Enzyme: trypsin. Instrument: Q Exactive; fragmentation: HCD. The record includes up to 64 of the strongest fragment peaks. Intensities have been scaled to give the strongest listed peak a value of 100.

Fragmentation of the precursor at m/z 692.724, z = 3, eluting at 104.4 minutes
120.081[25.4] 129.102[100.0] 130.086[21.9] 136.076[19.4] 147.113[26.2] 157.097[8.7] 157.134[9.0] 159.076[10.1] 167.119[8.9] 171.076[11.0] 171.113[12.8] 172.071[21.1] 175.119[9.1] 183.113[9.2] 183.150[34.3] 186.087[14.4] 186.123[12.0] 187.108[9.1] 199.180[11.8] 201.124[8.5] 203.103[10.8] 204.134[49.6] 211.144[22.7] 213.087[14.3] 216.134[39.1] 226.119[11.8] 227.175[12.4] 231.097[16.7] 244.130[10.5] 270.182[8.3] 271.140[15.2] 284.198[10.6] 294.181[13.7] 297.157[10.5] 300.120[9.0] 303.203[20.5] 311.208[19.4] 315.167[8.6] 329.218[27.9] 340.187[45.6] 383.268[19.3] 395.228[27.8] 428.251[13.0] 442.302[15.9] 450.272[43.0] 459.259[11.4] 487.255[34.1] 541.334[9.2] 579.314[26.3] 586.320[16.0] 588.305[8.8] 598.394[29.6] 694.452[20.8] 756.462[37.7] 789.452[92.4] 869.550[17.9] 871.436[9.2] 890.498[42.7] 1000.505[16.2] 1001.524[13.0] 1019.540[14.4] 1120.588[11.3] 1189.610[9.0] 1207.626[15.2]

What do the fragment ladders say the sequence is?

Converting the precursor at m/z 692.724 (3+) to neutral mass gives 2075.150 Da.

The y ladder begins at 19.018 (water plus a proton) and is read from the C-terminus:
y1 147.113: +128.095 = K
y2 204.134: +57.021 = G
y3 303.203: +99.069 = V
y4 450.272: +147.069 = F
y5 579.314: +129.042 = E
y7 789.452: +210.138 = a gap that could be L/I + P
y8 890.498: +101.046 = T
y9 1019.540: +129.042 = E
y10 1120.588: +101.048 = T
y11 1207.626: +87.038 = S
Mass difference, last y ion to MH+: 868.53 = a stretch that the mass alone does not identify

The b series is read from the N-terminus and starts from a proton (1.007):
b2 216.134: +215.127 = a gap that could be K + S
b3 329.218: +113.084 = L/I
b4 442.302: +113.084 = L/I
b(n) 598.394: +156.092 = a gap that could be R, or G + V
b(n) 756.462: +158.068 = a gap that could be A + S, or G + T
b(n) 869.550: +113.088 = L/I

The steps fix <215.127>LL<156.092><158.068>LSTET<210.138>EFVGK, where a mass stands for residues that they leave open. L stands for leucine or isoleucine, which have the same mass.

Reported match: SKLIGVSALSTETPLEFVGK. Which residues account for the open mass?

SK weighs 215.127, for the gap of 215.127.
GV weighs 156.090, for the gap of 156.092.
SA weighs 158.069, for the gap of 158.068.
PL weighs 210.137, for the gap of 210.138.
The whole peptide comes to 2075.151 Da, against 2075.150 measured.

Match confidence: confident, 99%
What each peak is: 120.081 -> Imm-F, 129.102 -> y1-H2O, 130.086 -> y1-NH3, 147.113 -> y1, 157.097 -> internal-GV, 159.076 -> internal-SA, 171.113 -> internal-IG, 183.113 -> internal-LS-H2O, 183.150 -> internal-PL-CO, 186.123 -> y2-H2O, 187.108 -> y2-NH3, 199.180 -> internal-LI-CO, 201.124 -> internal-LS, 203.103 -> internal-TE-CO, 204.134 -> y2, 211.144 -> internal-PL, 213.087 -> internal-TE-H2O, 216.134 -> b2, 226.119 -> internal-GVS-H2O, 227.175 -> internal-LI, 231.097 -> internal-TE, 244.130 -> internal-GVS, 270.182 -> internal-IGV, 284.198 -> internal-LIG, 303.203 -> y3, 311.208 -> b3-H2O, 315.167 -> internal-GVSA, 329.218 -> b3, 340.187 -> internal-PLE, 383.268 -> internal-LIGV, 395.228 -> y7²⁺, 442.302 -> b4, 450.272 -> y4, 487.255 -> internal-PLEF, 579.314 -> y5, 586.320 -> internal-PLEFV, 598.394 -> b6, 756.462 -> b8, 789.452 -> y7, 869.550 -> b9, 890.498 -> y8, 1001.524 -> y9-H2O, 1019.540 -> y9, 1120.588 -> y10, 1189.610 -> y11-H2O, 1207.626 -> y11